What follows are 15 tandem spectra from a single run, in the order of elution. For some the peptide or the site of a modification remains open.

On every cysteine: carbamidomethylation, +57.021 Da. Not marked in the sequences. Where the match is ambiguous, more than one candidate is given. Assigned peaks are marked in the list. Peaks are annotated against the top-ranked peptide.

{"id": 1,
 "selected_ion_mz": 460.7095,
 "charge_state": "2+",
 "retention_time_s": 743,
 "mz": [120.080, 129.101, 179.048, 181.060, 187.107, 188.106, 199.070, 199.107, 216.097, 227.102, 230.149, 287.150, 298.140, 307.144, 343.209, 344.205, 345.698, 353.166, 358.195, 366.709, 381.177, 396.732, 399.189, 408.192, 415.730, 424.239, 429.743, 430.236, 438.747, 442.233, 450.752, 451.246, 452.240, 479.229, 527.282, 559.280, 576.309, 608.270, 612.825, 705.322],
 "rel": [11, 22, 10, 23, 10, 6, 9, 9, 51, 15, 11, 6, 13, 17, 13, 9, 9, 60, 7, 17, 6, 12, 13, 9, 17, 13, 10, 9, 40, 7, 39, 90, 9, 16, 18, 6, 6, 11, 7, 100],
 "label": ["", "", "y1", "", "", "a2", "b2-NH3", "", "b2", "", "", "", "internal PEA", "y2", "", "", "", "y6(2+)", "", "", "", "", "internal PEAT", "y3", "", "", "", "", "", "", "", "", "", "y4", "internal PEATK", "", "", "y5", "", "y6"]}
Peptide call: SQPEATKC, 99%
Elemental formula: C36H61N11O15S; Theoretical neutral mass: 919.4069 Da; Mass error: -2.7 ppm; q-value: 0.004; Measured neutral mass: 919.404 Da; Residues whose order the peaks leave open: S1-Q2

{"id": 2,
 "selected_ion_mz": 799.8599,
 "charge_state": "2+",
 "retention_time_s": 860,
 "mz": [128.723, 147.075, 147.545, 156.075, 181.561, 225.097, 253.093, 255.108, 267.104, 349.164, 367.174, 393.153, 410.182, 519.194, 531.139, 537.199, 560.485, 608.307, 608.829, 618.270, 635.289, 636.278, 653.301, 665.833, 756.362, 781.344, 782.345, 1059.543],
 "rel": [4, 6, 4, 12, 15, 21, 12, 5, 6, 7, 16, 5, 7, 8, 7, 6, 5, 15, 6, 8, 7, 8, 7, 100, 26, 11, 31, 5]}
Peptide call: unidentified
Measured neutral mass: 1597.705 Da

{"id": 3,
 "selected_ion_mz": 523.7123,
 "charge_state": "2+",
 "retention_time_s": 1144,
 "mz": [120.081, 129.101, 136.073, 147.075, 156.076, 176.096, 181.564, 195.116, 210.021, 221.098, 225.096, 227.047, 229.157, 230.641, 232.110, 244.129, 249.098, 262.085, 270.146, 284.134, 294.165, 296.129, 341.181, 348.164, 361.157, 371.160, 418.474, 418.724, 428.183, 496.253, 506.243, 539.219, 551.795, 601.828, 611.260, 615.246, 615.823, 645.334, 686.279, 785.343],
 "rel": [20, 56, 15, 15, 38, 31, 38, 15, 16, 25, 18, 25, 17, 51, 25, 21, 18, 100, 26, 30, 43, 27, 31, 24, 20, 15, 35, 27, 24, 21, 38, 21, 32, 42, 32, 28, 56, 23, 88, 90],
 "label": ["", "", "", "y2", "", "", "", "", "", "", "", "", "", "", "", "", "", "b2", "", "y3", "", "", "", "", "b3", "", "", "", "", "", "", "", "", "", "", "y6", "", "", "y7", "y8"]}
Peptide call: TCVADESHAG, 90%
Elemental formula: C40H63N13O18S; Theoretical neutral mass: 1045.4135 Da; Mass error: -3.3 ppm; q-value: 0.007; Measured neutral mass: 1045.410 Da; Residues whose order the peaks leave open: T1-C2, D5-S7, A9-G10

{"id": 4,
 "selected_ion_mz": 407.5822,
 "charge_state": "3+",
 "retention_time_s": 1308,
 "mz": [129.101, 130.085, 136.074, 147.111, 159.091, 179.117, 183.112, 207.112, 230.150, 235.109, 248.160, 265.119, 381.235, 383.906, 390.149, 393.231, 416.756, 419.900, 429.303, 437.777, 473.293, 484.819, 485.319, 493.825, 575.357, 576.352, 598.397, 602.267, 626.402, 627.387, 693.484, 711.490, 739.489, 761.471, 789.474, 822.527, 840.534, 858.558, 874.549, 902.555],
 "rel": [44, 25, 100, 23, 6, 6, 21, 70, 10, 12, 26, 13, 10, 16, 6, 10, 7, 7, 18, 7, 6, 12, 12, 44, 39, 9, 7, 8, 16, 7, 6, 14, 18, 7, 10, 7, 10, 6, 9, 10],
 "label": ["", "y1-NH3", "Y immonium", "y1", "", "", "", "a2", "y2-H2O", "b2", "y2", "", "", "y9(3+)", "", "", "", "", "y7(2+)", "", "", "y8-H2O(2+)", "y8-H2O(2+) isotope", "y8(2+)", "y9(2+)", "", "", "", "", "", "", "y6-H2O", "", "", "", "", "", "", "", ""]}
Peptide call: AYEKRVLITK, 98%
Elemental formula: C56H97N15O15; Theoretical neutral mass: 1219.7289 Da; Mass error: -3.3 ppm; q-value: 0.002; Measured neutral mass: 1219.725 Da; Residues whose order the peaks leave open: K4-I8

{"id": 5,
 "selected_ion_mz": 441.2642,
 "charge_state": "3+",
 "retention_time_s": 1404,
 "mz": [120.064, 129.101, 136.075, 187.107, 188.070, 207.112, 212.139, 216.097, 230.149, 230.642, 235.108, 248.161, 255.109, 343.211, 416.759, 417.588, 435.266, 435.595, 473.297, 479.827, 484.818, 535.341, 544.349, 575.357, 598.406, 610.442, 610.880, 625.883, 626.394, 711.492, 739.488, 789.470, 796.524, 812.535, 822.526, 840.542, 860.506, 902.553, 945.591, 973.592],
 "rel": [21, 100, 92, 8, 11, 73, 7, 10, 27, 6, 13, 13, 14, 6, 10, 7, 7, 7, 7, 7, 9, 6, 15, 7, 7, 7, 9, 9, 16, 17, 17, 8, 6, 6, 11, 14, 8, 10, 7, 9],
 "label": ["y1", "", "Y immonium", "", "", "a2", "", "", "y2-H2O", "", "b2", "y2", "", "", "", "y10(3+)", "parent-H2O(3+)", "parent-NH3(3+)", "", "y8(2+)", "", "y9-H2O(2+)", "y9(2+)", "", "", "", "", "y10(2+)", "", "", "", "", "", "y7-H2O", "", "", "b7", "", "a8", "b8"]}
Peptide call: AYEKRVLITKT, 99%
Elemental formula: C60H104N16O17; Theoretical neutral mass: 1320.7765 Da; Mass error: -4.4 ppm; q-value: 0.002; Measured neutral mass: 1320.771 Da; Residues whose order the peaks leave open: K4-L7

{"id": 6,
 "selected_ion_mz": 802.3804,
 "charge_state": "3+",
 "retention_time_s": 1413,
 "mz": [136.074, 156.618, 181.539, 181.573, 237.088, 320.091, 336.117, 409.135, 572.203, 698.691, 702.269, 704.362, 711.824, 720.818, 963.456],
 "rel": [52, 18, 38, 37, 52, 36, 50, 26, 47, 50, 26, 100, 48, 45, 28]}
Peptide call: no confident match
Measured neutral mass: 2404.119 Da

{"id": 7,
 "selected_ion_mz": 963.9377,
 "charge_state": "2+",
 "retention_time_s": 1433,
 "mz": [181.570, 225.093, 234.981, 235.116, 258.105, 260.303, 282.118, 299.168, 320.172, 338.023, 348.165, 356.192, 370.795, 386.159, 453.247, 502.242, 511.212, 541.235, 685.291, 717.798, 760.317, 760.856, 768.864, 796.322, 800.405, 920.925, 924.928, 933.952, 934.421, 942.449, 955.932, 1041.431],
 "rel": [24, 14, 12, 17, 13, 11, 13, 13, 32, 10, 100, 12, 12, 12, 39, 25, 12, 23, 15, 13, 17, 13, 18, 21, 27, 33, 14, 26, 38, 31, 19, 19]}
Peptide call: no peptide assigned
Measured neutral mass: 1925.861 Da

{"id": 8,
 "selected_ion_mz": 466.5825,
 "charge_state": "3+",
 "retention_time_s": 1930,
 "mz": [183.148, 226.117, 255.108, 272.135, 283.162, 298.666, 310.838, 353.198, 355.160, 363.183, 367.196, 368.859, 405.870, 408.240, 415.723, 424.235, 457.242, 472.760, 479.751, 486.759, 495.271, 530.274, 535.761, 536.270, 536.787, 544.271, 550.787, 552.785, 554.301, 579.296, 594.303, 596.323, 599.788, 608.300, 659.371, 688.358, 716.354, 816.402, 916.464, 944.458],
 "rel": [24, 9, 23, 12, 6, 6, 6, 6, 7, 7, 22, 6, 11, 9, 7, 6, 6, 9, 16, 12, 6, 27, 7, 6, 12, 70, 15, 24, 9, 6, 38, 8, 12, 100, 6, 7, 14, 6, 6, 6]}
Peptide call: unidentified
Measured neutral mass: 1396.726 Da

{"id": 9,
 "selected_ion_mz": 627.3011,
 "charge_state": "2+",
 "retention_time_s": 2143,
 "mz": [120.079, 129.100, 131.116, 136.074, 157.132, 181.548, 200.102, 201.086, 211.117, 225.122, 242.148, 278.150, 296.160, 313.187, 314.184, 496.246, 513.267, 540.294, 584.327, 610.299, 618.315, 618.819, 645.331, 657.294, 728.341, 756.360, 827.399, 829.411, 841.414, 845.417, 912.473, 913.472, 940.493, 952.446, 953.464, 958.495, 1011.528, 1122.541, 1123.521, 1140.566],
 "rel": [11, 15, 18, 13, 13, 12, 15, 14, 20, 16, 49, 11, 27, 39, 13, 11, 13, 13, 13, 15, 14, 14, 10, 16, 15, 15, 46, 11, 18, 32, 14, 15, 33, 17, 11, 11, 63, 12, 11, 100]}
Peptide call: no confident match
Measured neutral mass: 1252.588 Da

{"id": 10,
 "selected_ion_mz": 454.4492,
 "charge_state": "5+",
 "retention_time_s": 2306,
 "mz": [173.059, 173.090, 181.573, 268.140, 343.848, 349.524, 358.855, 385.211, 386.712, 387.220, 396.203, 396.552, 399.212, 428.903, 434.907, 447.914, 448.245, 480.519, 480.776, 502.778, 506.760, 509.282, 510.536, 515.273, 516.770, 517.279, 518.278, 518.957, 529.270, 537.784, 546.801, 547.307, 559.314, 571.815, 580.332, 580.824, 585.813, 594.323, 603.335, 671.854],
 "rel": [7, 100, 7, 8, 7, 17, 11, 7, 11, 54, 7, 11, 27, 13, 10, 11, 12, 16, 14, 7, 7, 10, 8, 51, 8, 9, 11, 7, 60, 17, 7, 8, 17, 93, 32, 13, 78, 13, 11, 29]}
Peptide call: no reliable match
Measured neutral mass: 2267.210 Da

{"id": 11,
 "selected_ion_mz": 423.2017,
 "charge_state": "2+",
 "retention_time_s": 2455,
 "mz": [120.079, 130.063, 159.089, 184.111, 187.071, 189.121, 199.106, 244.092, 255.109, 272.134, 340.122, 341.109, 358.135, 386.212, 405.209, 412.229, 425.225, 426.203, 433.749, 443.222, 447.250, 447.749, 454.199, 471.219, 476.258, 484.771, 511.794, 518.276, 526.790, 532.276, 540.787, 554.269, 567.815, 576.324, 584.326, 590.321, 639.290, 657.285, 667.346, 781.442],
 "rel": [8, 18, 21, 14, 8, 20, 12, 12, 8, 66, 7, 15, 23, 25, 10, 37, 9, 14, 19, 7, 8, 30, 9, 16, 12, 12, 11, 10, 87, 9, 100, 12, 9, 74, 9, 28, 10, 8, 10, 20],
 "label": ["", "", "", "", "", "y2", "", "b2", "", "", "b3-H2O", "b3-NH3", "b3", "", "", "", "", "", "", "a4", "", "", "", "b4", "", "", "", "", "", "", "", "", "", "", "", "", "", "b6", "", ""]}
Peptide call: QDNIADAV, 80%; alternatively none of these, 20%
Measured neutral mass: 844.389 Da

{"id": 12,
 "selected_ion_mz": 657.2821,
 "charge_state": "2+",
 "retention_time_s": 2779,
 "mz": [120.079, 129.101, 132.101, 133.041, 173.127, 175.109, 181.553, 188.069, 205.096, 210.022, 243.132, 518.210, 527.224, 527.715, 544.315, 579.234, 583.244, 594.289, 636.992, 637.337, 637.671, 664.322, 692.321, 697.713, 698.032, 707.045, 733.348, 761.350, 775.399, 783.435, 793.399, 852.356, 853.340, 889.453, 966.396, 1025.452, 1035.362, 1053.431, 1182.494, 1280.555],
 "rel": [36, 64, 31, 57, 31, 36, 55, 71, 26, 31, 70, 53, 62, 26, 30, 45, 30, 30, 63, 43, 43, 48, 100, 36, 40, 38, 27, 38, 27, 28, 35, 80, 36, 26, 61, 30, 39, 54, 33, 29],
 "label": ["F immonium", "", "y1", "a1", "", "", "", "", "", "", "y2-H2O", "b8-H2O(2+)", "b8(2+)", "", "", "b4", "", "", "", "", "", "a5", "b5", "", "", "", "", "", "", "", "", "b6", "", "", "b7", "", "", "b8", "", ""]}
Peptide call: CFRDLCNSEL, 95%
Elemental formula: C53H84N16O19S2; Theoretical neutral mass: 1312.5540 Da; Mass error: -3.3 ppm; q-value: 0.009; Measured neutral mass: 1312.550 Da; Residues whose order the peaks leave open: C1-D4

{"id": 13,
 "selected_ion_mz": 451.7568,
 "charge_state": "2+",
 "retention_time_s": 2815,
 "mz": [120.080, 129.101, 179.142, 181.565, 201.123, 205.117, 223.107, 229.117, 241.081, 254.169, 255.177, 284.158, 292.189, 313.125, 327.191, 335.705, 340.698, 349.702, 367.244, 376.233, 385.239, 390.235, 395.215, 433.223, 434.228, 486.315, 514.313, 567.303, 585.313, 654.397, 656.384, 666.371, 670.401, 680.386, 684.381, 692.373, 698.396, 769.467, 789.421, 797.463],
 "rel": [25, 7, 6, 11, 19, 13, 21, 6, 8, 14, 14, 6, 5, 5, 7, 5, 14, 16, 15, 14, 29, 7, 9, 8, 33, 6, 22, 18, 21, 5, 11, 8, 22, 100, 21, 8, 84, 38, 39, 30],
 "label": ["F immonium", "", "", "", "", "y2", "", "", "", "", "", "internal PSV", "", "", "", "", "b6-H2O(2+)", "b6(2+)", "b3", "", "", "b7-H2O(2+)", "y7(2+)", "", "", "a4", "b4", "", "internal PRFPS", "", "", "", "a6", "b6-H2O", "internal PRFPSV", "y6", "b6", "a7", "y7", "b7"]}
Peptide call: LPRFPSVS, 98%
Elemental formula: C42H67N11O11; Theoretical neutral mass: 901.5022 Da; Mass error: -3.4 ppm; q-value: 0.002; Measured neutral mass: 901.499 Da; Residues whose order the peaks leave open: P5-S6

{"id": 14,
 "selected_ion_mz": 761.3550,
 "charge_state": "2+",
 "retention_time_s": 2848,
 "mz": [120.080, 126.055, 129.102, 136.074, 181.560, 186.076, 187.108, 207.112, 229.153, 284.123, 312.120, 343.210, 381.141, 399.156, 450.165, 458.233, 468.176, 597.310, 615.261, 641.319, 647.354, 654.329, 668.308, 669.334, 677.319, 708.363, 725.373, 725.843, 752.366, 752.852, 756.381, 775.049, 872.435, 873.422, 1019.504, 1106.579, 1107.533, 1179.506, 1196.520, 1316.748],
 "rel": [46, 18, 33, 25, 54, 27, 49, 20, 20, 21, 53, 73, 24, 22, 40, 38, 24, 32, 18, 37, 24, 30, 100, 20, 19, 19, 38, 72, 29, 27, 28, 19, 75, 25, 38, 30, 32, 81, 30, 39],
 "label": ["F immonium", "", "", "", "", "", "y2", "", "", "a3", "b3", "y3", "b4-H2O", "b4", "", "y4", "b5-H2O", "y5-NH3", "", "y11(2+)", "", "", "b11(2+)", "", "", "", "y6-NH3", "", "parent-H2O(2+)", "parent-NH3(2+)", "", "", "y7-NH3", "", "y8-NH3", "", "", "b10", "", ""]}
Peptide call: [-17.0265]-QEASSFFQRDRPA, 98%
Elemental formula: C66H96N20O22; Theoretical neutral mass: 1520.7008 Da; Mass error: -3.5 ppm; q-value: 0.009; Measured neutral mass: 1520.695 Da; Residues whose order the peaks leave open: Q1-E2, S5-R9, P12-A13

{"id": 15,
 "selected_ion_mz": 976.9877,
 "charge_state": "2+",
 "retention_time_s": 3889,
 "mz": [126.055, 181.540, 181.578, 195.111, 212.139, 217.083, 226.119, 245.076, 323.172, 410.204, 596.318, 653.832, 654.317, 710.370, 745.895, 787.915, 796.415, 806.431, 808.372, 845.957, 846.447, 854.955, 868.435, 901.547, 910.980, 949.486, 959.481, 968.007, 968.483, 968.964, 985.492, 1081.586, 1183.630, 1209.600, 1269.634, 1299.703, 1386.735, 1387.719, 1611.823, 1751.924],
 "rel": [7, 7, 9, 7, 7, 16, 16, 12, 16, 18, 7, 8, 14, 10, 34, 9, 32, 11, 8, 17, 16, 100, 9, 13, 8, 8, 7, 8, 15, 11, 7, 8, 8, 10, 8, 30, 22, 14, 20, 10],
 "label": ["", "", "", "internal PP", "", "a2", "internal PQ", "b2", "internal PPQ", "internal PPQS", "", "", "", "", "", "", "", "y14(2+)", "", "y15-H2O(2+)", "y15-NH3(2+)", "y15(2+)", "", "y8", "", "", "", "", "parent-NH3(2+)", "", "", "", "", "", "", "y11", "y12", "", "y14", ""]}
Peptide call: DEPPQSPWDRVKDLATV, 90%
Elemental formula: C86H133N23O29; Theoretical neutral mass: 1951.9640 Da; Mass error: -1.6 ppm; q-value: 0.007; Measured neutral mass: 1951.961 Da; Residues whose order the peaks leave open: D1-E2, P4-Q5, P7-D9, R10-V17

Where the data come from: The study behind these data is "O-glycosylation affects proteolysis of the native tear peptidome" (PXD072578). The sample was obtained from Homo sapiens. Sample conditions: material: tear fluid; extract: endogenous peptides (10 kDa filtrate). The peptides were analyzed without enzymatic digestion. Instrument used: Orbitrap Eclipse. Fragmentation used: HCD.